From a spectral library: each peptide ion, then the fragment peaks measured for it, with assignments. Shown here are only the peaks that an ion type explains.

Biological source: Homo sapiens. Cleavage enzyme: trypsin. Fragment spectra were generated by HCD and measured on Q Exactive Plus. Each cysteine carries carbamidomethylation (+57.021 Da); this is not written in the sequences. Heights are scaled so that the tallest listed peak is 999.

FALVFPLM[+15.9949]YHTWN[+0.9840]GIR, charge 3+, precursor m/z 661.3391
    110.071;138 <immonium H>
    120.081;803 <immonium F>
    136.076;999 <immonium Y>
    157.134;48 <int. AL-CO>
    171.112;40 <int. GI>
    175.119;240 <y1+>
    183.149;104 <int. PL-CO>
    185.129;69 <int. AL>
    185.165;181 <int. LV-CO>
    191.118;311 <a2+>
    211.144;90 <int. PL>
    213.160;107 <int. LV>
    217.133;52 <int. FP-CO>
    219.113;566 <b2+>
    245.129;52 <int. FP>
    284.197;48 <int. ALV>
    332.197;222 <b3+>
    344.196;59 <int. VFP>
    345.225;386 <y3+>
    358.178;93 <int. PLM[+15.9949]>
    460.251;158 <y4+>
    565.776;64 <y9-CH4SO++>
    597.772;61 <y9++>
    622.311;42 <y10-CH4SO++>
    646.327;90 <y5+>
    654.313;48 <y10++>
    670.840;225 <y11-CH4SO++>
    702.840;236 <y11++>
    744.373;135 <y12-CH4SO++>
    747.381;189 <y6+>
    776.374;124 <y12++>
    776.873;130 <y12++ iso1>
    884.433;152 <y7+>
    1047.503;147 <y8+>
    1130.540;72 <y9-CH4SO+>
    1340.670;54 <y11-CH4SO+>
    1404.663;44 <y11+>
Certainty: 99%

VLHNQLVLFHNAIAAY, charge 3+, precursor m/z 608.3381
    101.071;109 <immonium Q>
    110.071;864 <immonium H>
    120.081;861 <immonium F>
    136.076;999 <immonium Y>
    143.082;69 <int. AA>
    182.081;927 <y1+>
    185.165;142 <a2+>
    251.149;293 <int. LH>
    252.109;113 <int. HN>
    253.118;223 <y2+>
    350.218;146 <b3+>
    398.218;285 <int. LFH>
    592.323;134 <b5+>
    601.344;145 <b10++>
    658.366;433 <b11++>
    680.383;67 <y12++>
    693.884;500 <b12++>
    705.409;144 <b6+>
    804.474;128 <b7+>
    917.551;91 <b8+>
    1064.627;121 <b9+>
Certainty: 99%

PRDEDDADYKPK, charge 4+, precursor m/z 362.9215
    102.055;62 <immonium E>
    112.087;37 <immonium R-NH3>
    129.102;999 <y1-H2O+>
    130.086;127 <y1-NH3+>
    136.076;722 <immonium Y>
    147.113;199 <y1+>
    159.076;77 <int. DA-CO>
    185.099;63 <b3++>
    187.071;60 <int. DA>
    226.155;219 <y2-H2O+>
    227.139;53 <y2-NH3+>
    231.061;58 <int. DD>
    244.165;522 <y2+>
    249.619;75 <b4++>
    254.162;97 <b2+>
    259.652;42 <y4-NH3++>
    268.166;166 <y4++>
    272.135;36 <int. RD>
    292.165;81 <int. YK>
    298.128;37 <b5-H2O++>
    307.132;107 <b5++>
    354.249;51 <y3-H2O+>
    355.639;63 <b6-H2O++>
    364.645;234 <b6++>
    369.187;126 <b3+>
    372.260;176 <y3+>
    470.234;45 <a4+>
    498.229;83 <b4+>
    535.321;35 <y4+>
    613.258;179 <b5+>
    650.347;35 <y5+>
    710.267;64 <b6-H2O+>
    728.284;500 <b6+>
    799.323;77 <b7+>
    914.348;80 <b8+>
Certainty: 99%

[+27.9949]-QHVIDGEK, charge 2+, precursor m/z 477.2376
    101.071;97 <immonium Q>
    102.055;266 <immonium E>
    110.071;897 <immonium H>
    129.066;137 <a1+>
    129.102;910 <y1-H2O+>
    130.086;651 <y1-NH3+>
    147.113;862 <y1+>
    187.072;94 <int. GE>
    237.135;65 <int. HV>
    258.144;118 <y2-H2O+>
    266.124;200 <a2+>
    276.109;340 <b2-H2O+>
    276.154;70 <y2+>
    277.091;147 <b2-NH3+>
    294.119;999 <b2+>
    333.177;581 <y3+>
    365.191;108 <a3+>
    375.177;137 <b3-H2O+>
    376.159;77 <b3-NH3+>
    393.187;449 <b3+>
    399.209;144 <y7++>
    448.204;248 <y4+>
    468.233;246 <parent-H2O++>
    488.261;72 <b4-H2O+>
    506.272;87 <b4+>
    561.287;364 <y5+>
    603.286;96 <b5-H2O+>
    621.301;89 <b5+>
    660.358;479 <y6+>
    678.323;64 <b6+>
Certainty: 85%

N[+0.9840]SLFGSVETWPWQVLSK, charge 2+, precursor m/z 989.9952
    102.055;186 <immonium E>
    120.081;963 <immonium F>
    129.102;374 <y1-H2O+>
    130.087;218 <y1-NH3+>
    147.112;542 <y1+>
    159.091;162 <immonium W>
    200.140;157 <int. QV-CO>
    201.123;151 <int. SL>
    203.065;146 <b2+>
    228.135;169 <int. QV>
    234.144;197 <y2+>
    261.157;165 <int. LF>
    298.139;485 <b3-H2O+>
    316.151;373 <b3+>
    347.228;236 <y3+>
    412.197;424 <int. PWQ>
    446.296;232 <y4+>
    511.264;448 <int. PWQV>
    520.234;152 <b5+>
    857.487;999 <y7+>
    1043.564;359 <y8+>
    1144.617;268 <y9+>
Certainty: 98%